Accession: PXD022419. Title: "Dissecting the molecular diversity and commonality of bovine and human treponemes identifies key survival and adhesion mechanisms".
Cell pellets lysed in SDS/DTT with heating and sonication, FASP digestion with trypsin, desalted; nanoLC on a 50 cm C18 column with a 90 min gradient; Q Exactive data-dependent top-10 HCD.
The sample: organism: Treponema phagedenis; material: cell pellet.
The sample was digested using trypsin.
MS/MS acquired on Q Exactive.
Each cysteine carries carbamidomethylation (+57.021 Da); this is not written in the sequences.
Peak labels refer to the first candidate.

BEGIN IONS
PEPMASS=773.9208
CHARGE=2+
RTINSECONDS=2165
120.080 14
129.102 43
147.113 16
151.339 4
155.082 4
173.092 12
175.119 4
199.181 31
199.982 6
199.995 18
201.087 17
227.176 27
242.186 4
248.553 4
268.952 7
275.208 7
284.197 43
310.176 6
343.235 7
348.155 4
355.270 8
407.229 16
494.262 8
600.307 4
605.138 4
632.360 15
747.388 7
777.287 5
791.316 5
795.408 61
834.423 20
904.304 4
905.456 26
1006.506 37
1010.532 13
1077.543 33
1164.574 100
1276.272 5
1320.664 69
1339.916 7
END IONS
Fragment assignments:
y1: 147.113
y2: 275.208
y5: 632.360
y6: 747.388
y7: 834.423
y8: 905.456
y9: 1006.506
y10: 1077.543
y11: 1164.574
y13: 1320.664
b2: 227.176
b3: 284.197
y1-H2O: 129.102
a2: 199.181
internal AT-H2O: 155.082
internal AT: 173.092
internal IK: 242.186
Candidate: ILGVSATASDDEIKK - almost certain
Mods: none | Matched intensity: 68% | Cleavages seen: 11 of 14 | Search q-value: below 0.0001 | Neutral mass: 1545.827 Da | Residues whose order the peaks leave open: D11-I13
Probable second peptide in the scan: AEFSTSKPGFSPYK [z=2] - b2 201.087, y2 310.176, b3 348.155, y3 407.229, y4 494.262, y7 795.408, y9 1010.532